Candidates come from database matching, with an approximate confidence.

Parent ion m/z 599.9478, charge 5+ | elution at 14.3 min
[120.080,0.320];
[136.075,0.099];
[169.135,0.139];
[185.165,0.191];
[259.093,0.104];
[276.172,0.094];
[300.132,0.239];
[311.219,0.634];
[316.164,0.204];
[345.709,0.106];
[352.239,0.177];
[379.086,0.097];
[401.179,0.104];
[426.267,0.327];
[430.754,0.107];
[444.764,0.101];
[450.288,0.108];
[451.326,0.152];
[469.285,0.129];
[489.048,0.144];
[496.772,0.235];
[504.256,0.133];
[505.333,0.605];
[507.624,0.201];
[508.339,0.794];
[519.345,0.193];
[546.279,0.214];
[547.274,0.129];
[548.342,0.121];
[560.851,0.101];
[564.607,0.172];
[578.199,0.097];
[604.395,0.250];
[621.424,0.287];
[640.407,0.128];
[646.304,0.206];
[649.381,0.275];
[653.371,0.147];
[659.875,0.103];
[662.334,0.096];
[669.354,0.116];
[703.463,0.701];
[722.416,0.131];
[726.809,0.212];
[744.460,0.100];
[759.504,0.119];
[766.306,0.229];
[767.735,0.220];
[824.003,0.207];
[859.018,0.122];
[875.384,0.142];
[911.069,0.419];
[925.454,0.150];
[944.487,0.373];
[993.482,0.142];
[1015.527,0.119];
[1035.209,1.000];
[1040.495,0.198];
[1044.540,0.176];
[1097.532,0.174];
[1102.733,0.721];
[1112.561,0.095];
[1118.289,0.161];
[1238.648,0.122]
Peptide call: [TMTpro]-VTVVFSTVFK[TMTpro]DDDDVVIGK[TMTpro]
How sure: 90%
Other contenders: none
Theoretical neutral mass: 2994.7099 Da | Explained intensity: 29% | Backbone bonds with an ion: 8 of 18 | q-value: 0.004 | Source protein: Actin-related protein 2/3 complex subunit 2 (ARPC2, O15144) | Species: Homo sapiens | Measured neutral mass: 2994.703 Da | Order taken from the database: V1-T2, F5-T7, V8-K10, D11-V16
Identified fragments: [(508.339, "y2"), (703.463, "b4"), (311.219, "y3^2"), (505.333, "b2"), (120.080, "imm. F"), (621.424, "y3"), (604.395, "b3"), (352.239, "y4-NH3^2"), (451.326, "y1"), (653.371, "y12^3"), (859.018, "b10^2")]

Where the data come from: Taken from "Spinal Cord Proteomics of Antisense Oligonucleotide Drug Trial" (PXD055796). The sample is from Homo sapiens. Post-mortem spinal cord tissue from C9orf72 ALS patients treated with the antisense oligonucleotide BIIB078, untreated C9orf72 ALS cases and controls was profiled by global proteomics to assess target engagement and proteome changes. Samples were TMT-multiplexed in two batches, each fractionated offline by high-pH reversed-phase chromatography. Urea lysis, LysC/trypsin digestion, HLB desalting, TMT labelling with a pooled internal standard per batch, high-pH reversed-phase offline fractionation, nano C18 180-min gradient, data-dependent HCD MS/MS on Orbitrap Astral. The sample: run type: fraction series; material: spinal cord tissue; extract: high-pH reversed-phase peptide fraction; fraction: 25. Proteolysis: trypsin. Recorded with HCD fragmentation (instrument: Orbitrap Astral).